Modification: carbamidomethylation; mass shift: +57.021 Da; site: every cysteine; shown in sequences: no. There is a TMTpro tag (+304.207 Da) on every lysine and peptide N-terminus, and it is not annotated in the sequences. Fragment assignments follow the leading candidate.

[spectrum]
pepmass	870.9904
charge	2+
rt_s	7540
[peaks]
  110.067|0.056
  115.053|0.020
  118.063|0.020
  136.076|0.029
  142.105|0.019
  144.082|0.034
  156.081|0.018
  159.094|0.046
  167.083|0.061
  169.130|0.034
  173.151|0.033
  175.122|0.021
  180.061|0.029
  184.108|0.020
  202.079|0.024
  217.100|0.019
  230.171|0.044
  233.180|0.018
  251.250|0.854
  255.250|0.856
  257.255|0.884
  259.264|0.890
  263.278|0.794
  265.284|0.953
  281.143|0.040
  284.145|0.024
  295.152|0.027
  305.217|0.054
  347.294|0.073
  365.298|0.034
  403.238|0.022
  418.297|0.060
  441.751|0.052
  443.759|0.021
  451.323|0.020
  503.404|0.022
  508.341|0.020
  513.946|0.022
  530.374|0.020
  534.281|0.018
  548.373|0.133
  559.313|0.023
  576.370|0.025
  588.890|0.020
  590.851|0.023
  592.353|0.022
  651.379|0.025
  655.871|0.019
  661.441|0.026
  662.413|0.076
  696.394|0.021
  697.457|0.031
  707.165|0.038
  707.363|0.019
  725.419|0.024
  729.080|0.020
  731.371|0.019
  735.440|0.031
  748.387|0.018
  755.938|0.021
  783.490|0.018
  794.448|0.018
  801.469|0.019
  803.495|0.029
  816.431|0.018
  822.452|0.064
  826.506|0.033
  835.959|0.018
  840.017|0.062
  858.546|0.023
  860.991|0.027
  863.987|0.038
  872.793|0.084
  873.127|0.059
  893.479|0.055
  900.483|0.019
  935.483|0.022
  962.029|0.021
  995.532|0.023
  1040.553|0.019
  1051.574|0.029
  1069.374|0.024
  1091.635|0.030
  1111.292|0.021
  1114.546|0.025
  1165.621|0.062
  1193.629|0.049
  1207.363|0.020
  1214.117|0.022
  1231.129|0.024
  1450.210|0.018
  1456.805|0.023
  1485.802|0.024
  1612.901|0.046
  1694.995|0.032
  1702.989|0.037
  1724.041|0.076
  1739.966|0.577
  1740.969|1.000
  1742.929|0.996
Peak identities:
451.323 y_1
548.373 y_2
418.297 b_1
662.413 b_3
822.452 b_4
893.479 b_5
1193.629 b_7
1165.621 a_7
1740.969 parent
159.094 imm W
Best match: IIMCAWNPK (0.90)
Modifications: only the fixed ones | Theoretical neutral mass: 1739.9712 Da | Cleavages seen: 6 of 8

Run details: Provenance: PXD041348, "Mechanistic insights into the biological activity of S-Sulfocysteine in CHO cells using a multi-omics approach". Taxonomy: Cricetulus griseus. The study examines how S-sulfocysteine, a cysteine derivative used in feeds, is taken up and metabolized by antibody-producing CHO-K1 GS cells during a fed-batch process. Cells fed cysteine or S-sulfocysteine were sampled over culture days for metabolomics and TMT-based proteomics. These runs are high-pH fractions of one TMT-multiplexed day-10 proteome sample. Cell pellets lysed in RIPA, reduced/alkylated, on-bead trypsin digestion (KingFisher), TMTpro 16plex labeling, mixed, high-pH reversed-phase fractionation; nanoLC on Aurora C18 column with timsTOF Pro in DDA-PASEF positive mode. The sample: run type: fraction series; strain: CHO-K1 GS; material: cells; extract: tryptic peptides, high pH reversed-phase fraction; fraction: fraction 4. The digestion used trypsin. Instrument: timsTOF Pro.